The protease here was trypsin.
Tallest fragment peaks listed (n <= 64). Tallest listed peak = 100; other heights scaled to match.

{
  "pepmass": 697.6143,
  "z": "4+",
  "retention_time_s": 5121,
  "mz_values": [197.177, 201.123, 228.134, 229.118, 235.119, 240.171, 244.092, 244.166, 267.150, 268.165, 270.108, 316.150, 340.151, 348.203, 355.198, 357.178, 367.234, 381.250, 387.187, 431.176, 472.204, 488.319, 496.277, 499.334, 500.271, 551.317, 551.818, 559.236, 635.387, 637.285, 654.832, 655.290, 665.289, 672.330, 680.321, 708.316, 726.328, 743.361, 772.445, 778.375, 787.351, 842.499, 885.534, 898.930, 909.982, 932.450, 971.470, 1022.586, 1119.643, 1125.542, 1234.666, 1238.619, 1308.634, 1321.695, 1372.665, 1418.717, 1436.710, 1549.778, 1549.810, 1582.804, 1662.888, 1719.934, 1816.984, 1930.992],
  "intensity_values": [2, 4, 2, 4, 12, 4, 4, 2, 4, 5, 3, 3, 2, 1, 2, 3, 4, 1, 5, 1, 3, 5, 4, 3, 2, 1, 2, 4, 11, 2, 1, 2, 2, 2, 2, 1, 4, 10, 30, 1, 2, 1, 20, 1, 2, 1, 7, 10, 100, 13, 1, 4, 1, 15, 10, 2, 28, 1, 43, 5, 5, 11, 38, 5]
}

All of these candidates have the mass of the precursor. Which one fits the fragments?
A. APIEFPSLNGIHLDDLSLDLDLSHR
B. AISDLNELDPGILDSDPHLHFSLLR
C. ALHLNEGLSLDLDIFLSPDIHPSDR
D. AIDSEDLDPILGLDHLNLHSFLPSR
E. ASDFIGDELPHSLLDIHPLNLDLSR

B, i.e. AISDLNELDPGILDSDPHLHFSLLR. Per candidate, the matched b and y ions number 2 for A, 19 for B, 0 for C, 1 for D and 0 for E.

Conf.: 99%
Fragment matches: 488.319: y4, 635.387: y5 +F, 772.445: y6 +H, 885.534: y7 +L, 1022.586: y8 +H, 1119.643: y9 +P, 1234.666: y10 +D, 1321.695: y11 +S, 1436.710: y12 +D, 1549.810: y13 +L, 1662.888: y14 +I, 1719.934: y15 +G, 1816.984: y16 +P, 387.187: b4, 500.271: b5 +L, 743.361: b7 +NE, 971.470: b9 +LD, 1125.542: b11 +PG, 1238.619: b12 +I, 551.317: y9-H2O 2+, 551.818: y9-NH3 2+, 1418.717: y12-H2O, 726.328: b7-NH3, 244.166: a3, 201.123: internal-IS, 228.134: internal-LN, 229.118: internal-DL, 235.119: internal-PH, 244.092: internal-NE, 268.165: internal-PGI, 270.108: internal-DPG, 316.150: internal-ISD, 348.203: internal-PHL, 357.178: internal-LNE, 381.250: internal-PGIL, 431.176: internal-LDSD, 472.204: internal-DLNE, 496.277: internal-PGILD